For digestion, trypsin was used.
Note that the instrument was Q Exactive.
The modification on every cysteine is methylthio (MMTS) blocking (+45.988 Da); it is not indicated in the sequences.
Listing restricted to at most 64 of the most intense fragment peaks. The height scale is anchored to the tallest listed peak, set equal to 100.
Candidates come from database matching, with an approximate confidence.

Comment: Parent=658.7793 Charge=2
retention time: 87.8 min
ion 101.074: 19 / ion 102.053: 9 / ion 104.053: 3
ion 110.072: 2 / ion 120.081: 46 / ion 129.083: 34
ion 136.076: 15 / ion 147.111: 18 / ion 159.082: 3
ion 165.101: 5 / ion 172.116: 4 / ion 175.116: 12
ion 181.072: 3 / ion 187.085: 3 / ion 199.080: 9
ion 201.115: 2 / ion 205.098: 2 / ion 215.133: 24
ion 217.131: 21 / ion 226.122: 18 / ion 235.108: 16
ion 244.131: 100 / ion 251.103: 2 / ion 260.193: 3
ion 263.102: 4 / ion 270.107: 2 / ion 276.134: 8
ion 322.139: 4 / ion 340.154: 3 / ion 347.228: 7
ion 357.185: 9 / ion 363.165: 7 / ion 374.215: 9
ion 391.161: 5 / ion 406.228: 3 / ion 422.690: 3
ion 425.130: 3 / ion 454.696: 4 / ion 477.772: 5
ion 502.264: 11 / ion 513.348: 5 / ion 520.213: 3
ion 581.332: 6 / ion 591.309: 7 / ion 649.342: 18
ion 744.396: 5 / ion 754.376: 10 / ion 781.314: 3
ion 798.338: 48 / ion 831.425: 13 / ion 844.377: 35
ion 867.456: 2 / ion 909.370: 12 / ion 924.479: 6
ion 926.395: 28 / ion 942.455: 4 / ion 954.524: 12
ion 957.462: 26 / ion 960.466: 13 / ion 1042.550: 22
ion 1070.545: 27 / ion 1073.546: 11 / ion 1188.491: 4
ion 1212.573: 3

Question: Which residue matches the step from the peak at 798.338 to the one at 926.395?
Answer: The gap equals 128.057 and corresponds to glutamine (Q), which has a residue mass of 128.059.

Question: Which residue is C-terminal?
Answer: Residue: arginine (R).

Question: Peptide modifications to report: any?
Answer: Modifications to report: none.

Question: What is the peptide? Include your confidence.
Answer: GADFQCFQQAR - 0.99

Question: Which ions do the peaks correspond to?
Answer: 120.081 = imm. F; 357.185 = y3-NH3; 363.165 = a4; 374.215 = y3; 391.161 = b4; 425.130 = internal FQC; 649.342 = y5; 781.314 = y6-NH3; 798.338 = y6; 909.370 = y7-NH3; 926.395 = y7; 1188.491 = y9
Further peaks fit a co-eluting peptide: EIFGLYGQTTGK, 2+, precursor 657.34. Ions: 147.111 = y1; 406.228 = y4; 591.309 = y6; 754.376 = y7; 867.456 = y8; 924.479 = y9